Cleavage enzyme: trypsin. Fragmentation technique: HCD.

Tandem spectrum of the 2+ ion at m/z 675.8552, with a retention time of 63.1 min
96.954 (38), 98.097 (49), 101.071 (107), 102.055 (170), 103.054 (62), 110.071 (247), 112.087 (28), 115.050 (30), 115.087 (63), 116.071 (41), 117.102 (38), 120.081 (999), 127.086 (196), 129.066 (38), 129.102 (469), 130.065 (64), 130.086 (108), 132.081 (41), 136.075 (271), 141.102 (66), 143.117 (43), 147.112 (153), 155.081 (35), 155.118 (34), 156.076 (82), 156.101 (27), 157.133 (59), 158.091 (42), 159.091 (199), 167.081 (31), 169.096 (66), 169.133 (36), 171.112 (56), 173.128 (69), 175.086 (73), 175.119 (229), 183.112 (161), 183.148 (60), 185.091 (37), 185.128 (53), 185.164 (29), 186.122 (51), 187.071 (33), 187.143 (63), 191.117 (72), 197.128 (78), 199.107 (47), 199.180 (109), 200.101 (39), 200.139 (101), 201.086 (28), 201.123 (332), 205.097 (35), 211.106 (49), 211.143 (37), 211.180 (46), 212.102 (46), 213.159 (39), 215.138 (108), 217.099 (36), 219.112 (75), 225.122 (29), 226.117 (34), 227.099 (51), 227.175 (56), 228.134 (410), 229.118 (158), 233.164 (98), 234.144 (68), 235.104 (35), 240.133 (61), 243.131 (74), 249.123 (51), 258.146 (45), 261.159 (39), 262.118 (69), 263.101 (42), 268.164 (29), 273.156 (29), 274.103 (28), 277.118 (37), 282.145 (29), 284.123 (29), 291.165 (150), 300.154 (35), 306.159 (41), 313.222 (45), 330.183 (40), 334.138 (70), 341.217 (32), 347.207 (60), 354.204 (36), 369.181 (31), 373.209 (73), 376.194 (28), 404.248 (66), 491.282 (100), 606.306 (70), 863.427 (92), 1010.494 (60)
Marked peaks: y1 +K = 147.112; y2 +S = 234.144; y3 +G = 291.165; y4 +L = 404.248; y5 +S = 491.282; y6 +D = 606.306; y8 +WA = 863.427; y9 +F = 1010.494; b2 +GG = 115.050; b3 +L = 228.134; b4 +I = 341.217; y1-H2O = 129.102; y1-NH3 = 130.086; y3-H2O = 273.156; a3 = 200.139; a4 = 313.222; int. SLG-H2O = 240.133; int. SLG = 258.146; int. ADS = 274.103; imm. F = 120.081; imm. W = 159.091
Likeliest peptide: GGLIFWADSLGSK (almost certain, 98%)
Modified residues: none
Precursor error: -1.6 ppm
Cleavages seen: 10 of 12
Neutral mass: 1349.696 Da
Residues the ladder does not order: W6-A7